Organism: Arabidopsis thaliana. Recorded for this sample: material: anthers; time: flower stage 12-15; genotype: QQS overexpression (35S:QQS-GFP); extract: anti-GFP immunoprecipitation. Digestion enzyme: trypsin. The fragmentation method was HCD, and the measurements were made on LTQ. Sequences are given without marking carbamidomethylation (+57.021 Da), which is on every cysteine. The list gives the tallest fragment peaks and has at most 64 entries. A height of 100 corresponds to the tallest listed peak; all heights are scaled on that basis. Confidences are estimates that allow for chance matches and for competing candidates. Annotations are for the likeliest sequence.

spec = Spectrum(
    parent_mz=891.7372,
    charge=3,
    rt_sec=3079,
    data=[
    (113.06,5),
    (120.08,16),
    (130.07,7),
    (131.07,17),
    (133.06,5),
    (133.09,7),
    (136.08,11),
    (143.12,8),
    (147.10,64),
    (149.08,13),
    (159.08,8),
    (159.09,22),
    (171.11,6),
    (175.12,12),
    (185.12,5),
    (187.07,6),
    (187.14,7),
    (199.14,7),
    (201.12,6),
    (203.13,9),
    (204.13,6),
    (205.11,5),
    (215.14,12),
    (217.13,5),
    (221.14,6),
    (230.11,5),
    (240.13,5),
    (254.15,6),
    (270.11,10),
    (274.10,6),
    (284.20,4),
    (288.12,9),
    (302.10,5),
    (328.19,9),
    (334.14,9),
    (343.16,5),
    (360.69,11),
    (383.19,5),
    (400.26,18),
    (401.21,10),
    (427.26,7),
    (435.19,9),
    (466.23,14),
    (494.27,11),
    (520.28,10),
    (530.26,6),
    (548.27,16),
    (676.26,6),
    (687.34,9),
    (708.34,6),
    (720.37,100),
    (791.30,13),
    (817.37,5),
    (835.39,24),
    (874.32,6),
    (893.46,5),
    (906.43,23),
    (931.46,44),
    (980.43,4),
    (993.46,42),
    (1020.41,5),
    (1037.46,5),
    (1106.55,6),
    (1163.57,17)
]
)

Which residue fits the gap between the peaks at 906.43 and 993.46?
The interval measures 87.03 and matches serine (S), residue mass 87.03.

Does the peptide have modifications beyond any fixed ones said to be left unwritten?
No, none.

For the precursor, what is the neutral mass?
Using (m/z − 1.00728) × 3, the mass is 2672.190 Da.

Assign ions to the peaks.
120.08 imm F
136.08 imm Y
143.12 GL-28 internal
159.08 TG internal
159.09 imm W
171.11 GL internal
175.12 y1
187.07 GE internal
187.14 a2
201.12 LS internal
215.14 b2
230.11 TAG internal
254.15 b3-18
270.11 PGD internal
274.10 SAD internal
288.12 TGE internal
334.14 GEF internal
360.69 y6^2
383.19 b4-18
435.19 TGEF internal
494.27 y4
520.28 a5
530.26 b5-18
548.27 b5
720.37 y6
817.37 b8
835.39 y7
906.43 y8
980.43 b9
993.46 y9
1037.46 b10
1106.55 y10
1163.57 y11

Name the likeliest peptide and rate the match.
LTGEFPGDYGWDTAGLSADPETFAR
Posterior probability: 0.99